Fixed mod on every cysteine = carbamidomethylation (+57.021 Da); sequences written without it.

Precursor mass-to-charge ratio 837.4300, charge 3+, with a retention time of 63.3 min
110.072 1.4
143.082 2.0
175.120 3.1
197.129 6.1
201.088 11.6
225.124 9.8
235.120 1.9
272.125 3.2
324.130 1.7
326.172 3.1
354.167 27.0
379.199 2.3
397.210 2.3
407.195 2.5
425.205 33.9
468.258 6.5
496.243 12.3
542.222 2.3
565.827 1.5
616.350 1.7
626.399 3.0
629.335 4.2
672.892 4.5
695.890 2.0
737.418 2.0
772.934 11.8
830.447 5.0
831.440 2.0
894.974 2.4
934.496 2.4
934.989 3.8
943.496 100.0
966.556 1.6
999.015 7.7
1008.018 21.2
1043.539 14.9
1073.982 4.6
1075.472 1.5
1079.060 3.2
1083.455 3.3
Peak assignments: 175.12 y1 +R, 626.40 y5, 565.83 y10 2+, 616.35 y11 2+ +T, 672.89 y12 2+ +L, 737.42 y13 2+ +E, 772.93 y14 2+ +A, 830.45 y15 2+ +D, 894.97 y16 2+ +E, 943.50 y17 2+ +P, 1008.02 y18 2+ +E, 1043.54 y19 2+ +A, 1079.06 y20 2+ +A, 225.12 b2 +[Gln->pyro-Glu]-QL, 354.17 b3 +E, 425.21 b4 +A, 496.24 b5 +A, 966.56 y9-NH3, 934.50 y17-H2O 2+, 934.99 y17-NH3 2+, 999.02 y18-H2O 2+, 407.20 b4-H2O, 197.13 a2, 326.17 a3, 397.21 a4, 143.08 internal AA, 201.09 internal EA, 272.13 internal EAA
Suggested sequence: [Gln->pyro-Glu]-QLEAAEPEDAELTFGSGRPQLLR
Estimated probability: 99%
Mods: cyclisation to pyroglutamate on the N-terminus
Share of listed intensity explained: 90%
Cleavages seen: 14 of 22
Protein: KN motif and ankyrin repeat domain-containing protein 4 (KANK4, Q5T7N3)
Protein's organism: Homo sapiens
Observed mass: 2509.268 Da

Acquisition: Source organism: Homo sapiens. The peptides result from digestion with trypsin. Fragmentation used: HCD.